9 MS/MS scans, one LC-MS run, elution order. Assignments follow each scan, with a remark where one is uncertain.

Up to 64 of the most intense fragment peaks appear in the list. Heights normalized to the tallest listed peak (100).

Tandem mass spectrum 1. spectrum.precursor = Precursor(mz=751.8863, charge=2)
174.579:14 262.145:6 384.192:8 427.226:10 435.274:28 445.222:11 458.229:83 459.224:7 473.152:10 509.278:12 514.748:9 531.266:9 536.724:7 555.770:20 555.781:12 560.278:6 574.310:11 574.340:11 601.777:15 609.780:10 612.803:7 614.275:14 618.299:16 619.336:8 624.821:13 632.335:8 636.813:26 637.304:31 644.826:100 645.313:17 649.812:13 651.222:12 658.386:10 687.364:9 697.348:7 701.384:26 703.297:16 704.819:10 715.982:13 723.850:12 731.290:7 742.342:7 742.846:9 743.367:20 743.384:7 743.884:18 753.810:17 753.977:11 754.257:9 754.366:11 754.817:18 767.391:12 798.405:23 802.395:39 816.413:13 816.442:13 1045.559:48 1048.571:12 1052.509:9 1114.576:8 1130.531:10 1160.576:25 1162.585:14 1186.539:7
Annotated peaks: [(262.145, "y2"), (458.229, "b4"), (555.770, "b10-H2O++"), (612.803, "b11-NH3++"), (644.826, "y11++"), (687.364, "b6"), (701.384, "y6"), (743.367, "parent-NH3++"), (798.405, "y7-H2O"), (802.395, "b7"), (816.413, "y7"), (1045.559, "y9"), (1160.576, "y10")]
Proposed peptide: TLQN[Deamidated]TKDQPTIDK
Chance of being right: 95%
Chemical formula: C63H107N17O25 | Theoretical neutral mass: 1501.7624 Da | Precursor mass error: -2.9 ppm | Taxon: Bos taurus

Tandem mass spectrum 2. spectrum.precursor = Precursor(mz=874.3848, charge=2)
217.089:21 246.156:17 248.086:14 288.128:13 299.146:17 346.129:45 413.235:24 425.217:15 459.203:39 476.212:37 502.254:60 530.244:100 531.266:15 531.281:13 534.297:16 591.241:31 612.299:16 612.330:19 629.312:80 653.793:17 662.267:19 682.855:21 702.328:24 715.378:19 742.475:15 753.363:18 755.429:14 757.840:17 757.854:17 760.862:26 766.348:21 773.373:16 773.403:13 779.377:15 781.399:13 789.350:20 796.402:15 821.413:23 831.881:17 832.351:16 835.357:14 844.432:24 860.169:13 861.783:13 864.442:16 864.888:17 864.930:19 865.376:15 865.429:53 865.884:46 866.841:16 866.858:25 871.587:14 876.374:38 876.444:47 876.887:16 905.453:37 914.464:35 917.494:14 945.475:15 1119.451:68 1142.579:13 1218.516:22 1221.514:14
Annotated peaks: [(246.156, "y2"), (346.129, "b3"), (413.235, "ELAV internal"), (459.203, "b4"), (476.212, "y4"), (530.244, "b5"), (591.241, "y5"), (629.312, "b6"), (662.267, "y6"), (757.840, "y14-NH3++"), (766.348, "y14++"), (865.376, "parent-H2O++"), (865.884, "parent-NH3++"), (1119.451, "y10"), (1218.516, "y11")]
Proposed peptide: SEELAVNDDLADS[Formyl]DAR
Chance of being right: 90%
Chemical formula: C69H110N20O33 | Theoretical neutral mass: 1746.7544 Da | Precursor mass error: +0.4 ppm

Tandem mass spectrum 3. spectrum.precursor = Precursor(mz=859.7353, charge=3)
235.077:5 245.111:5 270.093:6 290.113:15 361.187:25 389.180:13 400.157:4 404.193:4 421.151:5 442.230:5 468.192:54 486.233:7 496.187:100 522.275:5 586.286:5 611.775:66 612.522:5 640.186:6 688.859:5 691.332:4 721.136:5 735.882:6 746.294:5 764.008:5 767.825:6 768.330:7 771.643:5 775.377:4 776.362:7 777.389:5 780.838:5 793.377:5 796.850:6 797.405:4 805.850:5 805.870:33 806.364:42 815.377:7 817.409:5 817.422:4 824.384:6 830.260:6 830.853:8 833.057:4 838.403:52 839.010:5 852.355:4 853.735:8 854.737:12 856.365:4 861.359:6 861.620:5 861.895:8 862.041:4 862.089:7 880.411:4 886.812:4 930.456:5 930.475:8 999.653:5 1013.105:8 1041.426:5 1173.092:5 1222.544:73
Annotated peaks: -
Proposed peptide: no reliable match

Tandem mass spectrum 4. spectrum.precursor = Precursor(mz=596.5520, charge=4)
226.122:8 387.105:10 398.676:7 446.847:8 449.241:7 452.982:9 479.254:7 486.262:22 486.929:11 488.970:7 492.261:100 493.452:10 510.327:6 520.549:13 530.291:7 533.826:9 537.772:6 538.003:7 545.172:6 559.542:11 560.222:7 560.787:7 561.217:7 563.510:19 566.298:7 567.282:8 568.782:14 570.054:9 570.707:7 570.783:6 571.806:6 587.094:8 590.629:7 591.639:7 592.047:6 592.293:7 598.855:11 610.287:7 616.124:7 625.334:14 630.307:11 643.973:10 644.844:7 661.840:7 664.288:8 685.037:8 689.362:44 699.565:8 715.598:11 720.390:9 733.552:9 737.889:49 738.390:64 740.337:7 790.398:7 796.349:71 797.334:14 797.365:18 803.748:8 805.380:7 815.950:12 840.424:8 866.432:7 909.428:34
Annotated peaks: [(398.676, "b7++"), (492.261, "y4"), (566.298, "b5"), (568.782, "y10++"), (592.047, "parent-H2O++++"), (592.293, "parent-NH3++++"), (625.334, "y11++"), (689.362, "y13++"), (720.390, "y6"), (737.889, "y14++"), (738.390, "y14++ 13C"), (790.398, "y7-NH3"), (796.349, "b7"), (909.428, "b8")]
Proposed peptide: AVEH[Oxidation]LDDLPGALSELSDLHAHK
Chance of being right: 35%

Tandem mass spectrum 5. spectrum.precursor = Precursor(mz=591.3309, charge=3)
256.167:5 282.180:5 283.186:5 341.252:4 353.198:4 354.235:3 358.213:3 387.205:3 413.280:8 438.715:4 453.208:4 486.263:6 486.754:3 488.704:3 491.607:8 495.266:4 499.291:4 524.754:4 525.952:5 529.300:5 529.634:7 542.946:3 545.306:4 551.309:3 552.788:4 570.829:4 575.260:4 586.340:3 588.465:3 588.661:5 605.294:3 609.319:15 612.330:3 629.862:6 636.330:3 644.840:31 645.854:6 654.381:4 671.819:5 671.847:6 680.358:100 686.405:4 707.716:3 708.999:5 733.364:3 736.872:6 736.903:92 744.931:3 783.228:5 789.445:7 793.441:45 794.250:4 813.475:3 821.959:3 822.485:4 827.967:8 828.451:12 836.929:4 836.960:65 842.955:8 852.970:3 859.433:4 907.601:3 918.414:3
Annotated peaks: [(256.167, "LAA internal"), (282.180, "b3-H2O"), (413.280, "b4"), (486.263, "y9-H2O++"), (486.754, "y9-NH3++"), (495.266, "y9++"), (529.300, "y15+++"), (529.634, "y15+++ 13C"), (552.788, "y10++"), (609.319, "y11++"), (636.330, "y12-NH3++"), (644.840, "y12++"), (671.847, "y13-NH3++"), (680.358, "y13++"), (736.903, "y14++"), (789.445, "y7"), (793.441, "y15++"), (827.967, "y16-H2O++"), (828.451, "y16-NH3++"), (836.960, "y16++")]
Proposed peptide: VSILAAIDEASKKLN[Deamidated]AQ
Chance of being right: 65%
Other contenders: VSILAAIDEASKKLNAQ[Deamidated] (30%)
Taxon: Bos taurus

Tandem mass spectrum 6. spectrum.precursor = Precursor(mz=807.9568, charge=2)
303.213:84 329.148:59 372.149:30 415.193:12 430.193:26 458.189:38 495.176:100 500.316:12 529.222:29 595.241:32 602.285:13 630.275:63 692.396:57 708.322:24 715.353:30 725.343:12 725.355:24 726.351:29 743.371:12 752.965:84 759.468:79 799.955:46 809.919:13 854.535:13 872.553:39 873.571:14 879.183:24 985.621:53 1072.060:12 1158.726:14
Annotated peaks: [(303.213, "y2"), (329.148, "b3"), (430.193, "a4"), (458.189, "b4"), (500.316, "y4-NH3"), (529.222, "b5"), (630.275, "b6"), (692.396, "y12-H2O++"), (725.343, "b7-H2O"), (743.371, "b7"), (759.468, "y6"), (854.535, "y7-H2O"), (872.553, "y7"), (985.621, "y8")]
Proposed peptide: [Carbamidomethyl]-GVDEATIIEILTKR
Chance of being right: 75%

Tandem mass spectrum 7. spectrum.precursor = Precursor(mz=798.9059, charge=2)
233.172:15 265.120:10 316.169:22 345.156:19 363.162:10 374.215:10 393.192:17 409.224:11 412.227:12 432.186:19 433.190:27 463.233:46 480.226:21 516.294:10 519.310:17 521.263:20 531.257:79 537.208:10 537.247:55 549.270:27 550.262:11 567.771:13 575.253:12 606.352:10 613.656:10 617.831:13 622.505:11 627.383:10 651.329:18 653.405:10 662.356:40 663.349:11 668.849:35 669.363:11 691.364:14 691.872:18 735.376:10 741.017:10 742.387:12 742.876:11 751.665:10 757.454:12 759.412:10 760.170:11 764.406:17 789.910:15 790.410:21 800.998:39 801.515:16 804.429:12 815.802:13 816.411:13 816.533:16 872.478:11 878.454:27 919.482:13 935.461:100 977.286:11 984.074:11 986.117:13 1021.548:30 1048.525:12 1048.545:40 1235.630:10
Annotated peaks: [(345.156, "b3-H2O"), (363.162, "b3"), (393.192, "y3"), (432.186, "b4-H2O"), (480.226, "y4"), (531.257, "b5-H2O"), (537.247, "y5"), (549.270, "b5"), (617.831, "y12++"), (662.356, "b6"), (691.364, "y13++"), (691.872, "y13++ 13C"), (789.910, "parent-H2O++"), (790.410, "parent-H2O++ 13C"), (878.454, "y8"), (935.461, "y9"), (1048.545, "y10")]
Proposed peptide: [Carbamidomethyl]-ASFSVLGDILGSAM[Oxidation]R
Chance of being right: 70%

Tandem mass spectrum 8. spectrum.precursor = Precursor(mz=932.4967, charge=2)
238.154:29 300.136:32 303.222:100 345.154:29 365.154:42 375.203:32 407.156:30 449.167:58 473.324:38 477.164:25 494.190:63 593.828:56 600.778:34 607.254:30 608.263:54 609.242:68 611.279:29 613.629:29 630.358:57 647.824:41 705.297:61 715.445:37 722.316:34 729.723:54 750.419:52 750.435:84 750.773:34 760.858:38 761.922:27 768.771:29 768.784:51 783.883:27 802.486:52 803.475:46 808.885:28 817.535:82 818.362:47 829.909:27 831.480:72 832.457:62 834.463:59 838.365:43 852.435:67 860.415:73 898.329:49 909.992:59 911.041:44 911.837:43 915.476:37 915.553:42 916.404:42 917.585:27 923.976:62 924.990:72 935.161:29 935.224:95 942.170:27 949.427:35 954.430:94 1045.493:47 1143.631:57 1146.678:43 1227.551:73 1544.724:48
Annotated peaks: [(473.324, "y4"), (477.164, "b4-NH3"), (494.190, "b4"), (715.445, "y6"), (750.419, "y13++"), (802.486, "y7"), (915.553, "y8"), (923.976, "parent-NH3++"), (949.427, "b8"), (1045.493, "b9-NH3"), (1544.724, "b14-NH3")]
Proposed peptide: SNYELNDILSQ[Deamidated]LGIRK
Chance of being right: 40%

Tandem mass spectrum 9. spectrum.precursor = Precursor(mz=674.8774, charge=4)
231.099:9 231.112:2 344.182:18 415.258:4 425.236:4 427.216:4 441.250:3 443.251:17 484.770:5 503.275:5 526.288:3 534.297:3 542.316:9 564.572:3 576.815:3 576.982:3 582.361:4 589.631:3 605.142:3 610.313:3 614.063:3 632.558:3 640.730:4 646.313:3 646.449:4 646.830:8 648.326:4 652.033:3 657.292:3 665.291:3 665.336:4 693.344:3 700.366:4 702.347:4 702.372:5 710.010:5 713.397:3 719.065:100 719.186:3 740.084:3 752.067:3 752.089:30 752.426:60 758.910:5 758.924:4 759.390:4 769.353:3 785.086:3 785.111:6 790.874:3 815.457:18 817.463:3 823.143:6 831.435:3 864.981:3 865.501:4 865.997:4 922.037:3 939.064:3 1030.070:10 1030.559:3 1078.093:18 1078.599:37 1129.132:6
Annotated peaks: [(231.099, "b2"), (344.182, "b3"), (425.236, "b4-H2O"), (427.216, "PSEL internal"), (443.251, "b4"), (526.288, "PSELV internal"), (542.316, "b5"), (610.313, "y9++"), (702.372, "y11++"), (719.065, "y18+++"), (752.089, "y19+++"), (752.426, "y19+++ 13C"), (758.910, "y12++"), (785.111, "y20+++"), (815.457, "y13++"), (864.981, "y14++"), (1078.093, "y18++"), (1078.599, "y18++ 13C")]
Proposed peptide: TELVVPSELVLLLAVDKW[Oxidation]SQERR
Chance of being right: 35%

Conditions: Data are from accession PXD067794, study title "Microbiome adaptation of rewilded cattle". The analysed material came from Bos taurus. Sample details: material: feces; setting: rewilded free-ranging herd, forest and coastal foraging; extract: microbial cell protein, in-gel tryptic digest. Proteolytic enzyme: trypsin. MS used: timsTOF Pro.